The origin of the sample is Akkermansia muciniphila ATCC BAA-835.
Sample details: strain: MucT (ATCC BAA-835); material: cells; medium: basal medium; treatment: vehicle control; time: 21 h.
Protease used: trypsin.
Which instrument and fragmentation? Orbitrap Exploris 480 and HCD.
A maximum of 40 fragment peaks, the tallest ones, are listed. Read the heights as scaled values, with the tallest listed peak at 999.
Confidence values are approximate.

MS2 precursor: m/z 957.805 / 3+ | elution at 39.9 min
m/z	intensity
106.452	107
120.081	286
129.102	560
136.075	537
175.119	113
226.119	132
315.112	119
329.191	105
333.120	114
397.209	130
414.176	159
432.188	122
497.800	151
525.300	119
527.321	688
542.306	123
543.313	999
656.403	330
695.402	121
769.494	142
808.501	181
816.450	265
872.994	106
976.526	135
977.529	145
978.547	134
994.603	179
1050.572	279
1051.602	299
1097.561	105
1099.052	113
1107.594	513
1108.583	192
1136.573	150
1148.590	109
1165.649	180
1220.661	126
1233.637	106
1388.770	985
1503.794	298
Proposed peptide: MNSVISNTAEFGEYYNGPQILPAEVK (90%)
Modifications: none
Elemental formula: C128H195N31O42S
Monoisotopic mass: 2870.3797 Da
Share of listed intensity explained: 45%
Backbone bonds with an ion: 8 of 25
Protein match: Ketol-acid reductoisomerase (NADP(+)) (ilvC, B2URB8)
Residues: 245-270
Species: Akkermansia muciniphila
Neutral mass: 2870.393 Da
Order not fixed by the main ion series: M1-S3, I5-Y15, P18-Q19, P22-K26
Assigned peaks: imm. F 120.08; y1-18 129.10; imm. Y 136.08; b3-18 315.11; b3 333.12; internal PAEV 397.21; b4-18 414.18; b4 432.19; y9^2 497.80; y5-18 525.30; y5 543.31; y6 656.40; y7 769.49; y9 994.60; y10 1051.60; y11 1165.65
Probably mixed in: GLIKDPALGPVSANFLFR (2+, m/z 958.04): y1 175.12; b5 527.32; y9 1050.57; y10 1107.59; y13 1388.77; y14 1503.79